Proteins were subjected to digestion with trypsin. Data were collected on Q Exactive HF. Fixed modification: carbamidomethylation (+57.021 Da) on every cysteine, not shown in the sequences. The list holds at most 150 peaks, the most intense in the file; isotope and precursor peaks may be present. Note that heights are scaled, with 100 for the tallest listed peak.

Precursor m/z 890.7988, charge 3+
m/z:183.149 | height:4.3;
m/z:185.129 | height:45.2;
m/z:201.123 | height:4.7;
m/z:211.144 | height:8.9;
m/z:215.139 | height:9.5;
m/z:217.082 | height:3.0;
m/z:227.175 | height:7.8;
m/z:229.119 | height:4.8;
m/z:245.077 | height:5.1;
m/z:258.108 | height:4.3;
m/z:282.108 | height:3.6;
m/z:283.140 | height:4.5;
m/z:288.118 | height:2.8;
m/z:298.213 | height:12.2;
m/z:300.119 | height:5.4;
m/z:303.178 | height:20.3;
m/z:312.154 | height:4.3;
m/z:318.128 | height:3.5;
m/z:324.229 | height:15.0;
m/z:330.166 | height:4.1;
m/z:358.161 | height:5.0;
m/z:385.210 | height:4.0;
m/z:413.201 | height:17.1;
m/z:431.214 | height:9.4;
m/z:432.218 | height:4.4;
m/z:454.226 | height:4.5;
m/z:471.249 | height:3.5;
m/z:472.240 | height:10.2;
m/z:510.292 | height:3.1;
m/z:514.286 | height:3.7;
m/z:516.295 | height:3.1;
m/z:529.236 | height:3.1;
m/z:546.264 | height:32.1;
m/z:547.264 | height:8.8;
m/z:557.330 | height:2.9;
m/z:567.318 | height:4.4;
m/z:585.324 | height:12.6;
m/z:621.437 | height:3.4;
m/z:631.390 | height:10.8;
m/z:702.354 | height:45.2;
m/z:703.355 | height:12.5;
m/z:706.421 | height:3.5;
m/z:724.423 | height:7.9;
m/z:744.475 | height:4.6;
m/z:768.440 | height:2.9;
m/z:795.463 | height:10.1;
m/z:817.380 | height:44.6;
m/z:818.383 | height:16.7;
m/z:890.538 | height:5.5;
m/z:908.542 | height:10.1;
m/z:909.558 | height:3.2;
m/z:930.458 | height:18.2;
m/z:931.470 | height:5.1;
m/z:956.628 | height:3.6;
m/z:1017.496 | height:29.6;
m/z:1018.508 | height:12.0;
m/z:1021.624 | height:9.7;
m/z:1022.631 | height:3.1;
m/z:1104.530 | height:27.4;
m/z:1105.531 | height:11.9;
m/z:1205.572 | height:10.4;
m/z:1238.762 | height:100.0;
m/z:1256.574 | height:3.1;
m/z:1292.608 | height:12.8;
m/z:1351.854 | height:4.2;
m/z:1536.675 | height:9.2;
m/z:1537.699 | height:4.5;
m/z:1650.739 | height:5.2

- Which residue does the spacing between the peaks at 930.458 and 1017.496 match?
  Difference 87.038, in line with serine (S) (residue mass 87.032).

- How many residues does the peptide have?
  It has 25 residues.

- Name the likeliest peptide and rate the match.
  ALLTDAPILLLDESTSSLDGVNEQR
Match probability: 99%
Other candidates: none

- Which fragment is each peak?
  303.178 → y2
546.264 → y4
702.354 → y6
817.380 → y7
930.458 → y8
1017.496 → y9
1104.530 → y10
1205.572 → y11
1292.608 → y12
1536.675 → y14
185.129 → b2
298.213 → b3
514.286 → b5
585.324 → b6
795.463 → b8
908.542 → b9
1021.624 → b10
529.236 → y4-NH3
567.318 → b6-H2O
557.330 → a6
183.149 → internal PI-CO
201.123 → internal SL
211.144 → internal PI
215.139 → internal LT
217.082 → internal TD
227.175 → internal LL
229.119 → internal LD
245.077 → internal DE
258.108 → internal EQ
288.118 → internal TDA
312.154 → internal LTD-H2O
324.229 → internal PIL
330.166 → internal LTD
358.161 → internal LDE
385.210 → internal LDGV
547.264 → y4 isotope
703.355 → y6 isotope
818.383 → y7 isotope
1018.508 → y9 isotope
1022.631 → b10 isotope
1105.531 → y10 isotope
Another precursor seems to contribute: ETSLLPGQLVLPLFVR (2+, m/z 891.53): b3 318.128, b4 431.214, y5 631.390, y6 744.475, y8 956.628, y11 1238.762, y12 1351.854